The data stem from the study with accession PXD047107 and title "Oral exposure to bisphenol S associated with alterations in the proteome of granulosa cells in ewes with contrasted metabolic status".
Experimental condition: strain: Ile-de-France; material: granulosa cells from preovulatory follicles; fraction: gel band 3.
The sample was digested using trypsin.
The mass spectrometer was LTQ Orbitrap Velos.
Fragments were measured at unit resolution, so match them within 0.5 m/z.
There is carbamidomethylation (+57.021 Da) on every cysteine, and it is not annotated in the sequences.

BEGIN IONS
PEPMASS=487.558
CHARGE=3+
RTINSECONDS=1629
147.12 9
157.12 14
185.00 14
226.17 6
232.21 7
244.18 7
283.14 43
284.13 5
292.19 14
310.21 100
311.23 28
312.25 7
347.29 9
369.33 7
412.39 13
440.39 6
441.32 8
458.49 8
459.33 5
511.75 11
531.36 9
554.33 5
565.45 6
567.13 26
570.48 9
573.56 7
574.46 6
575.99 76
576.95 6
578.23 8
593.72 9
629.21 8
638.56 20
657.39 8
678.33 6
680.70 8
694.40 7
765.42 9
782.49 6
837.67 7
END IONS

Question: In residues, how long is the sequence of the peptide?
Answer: A total of 12 residues.

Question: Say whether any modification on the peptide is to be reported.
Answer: No modification to report.

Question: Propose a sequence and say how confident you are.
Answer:
- FYQSGLAYCHSK, near certain

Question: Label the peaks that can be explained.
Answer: 147.12 = y1+; 283.14 = a2+; 292.19 = b5++; 511.75 = y9++; 531.36 = y4+; 565.45 = b5-H2O+; 575.99 = y10++; 657.39 = y11++; 678.33 = b6-H2O+; 694.40 = y5+; 765.42 = y6+

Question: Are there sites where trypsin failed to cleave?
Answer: No, none.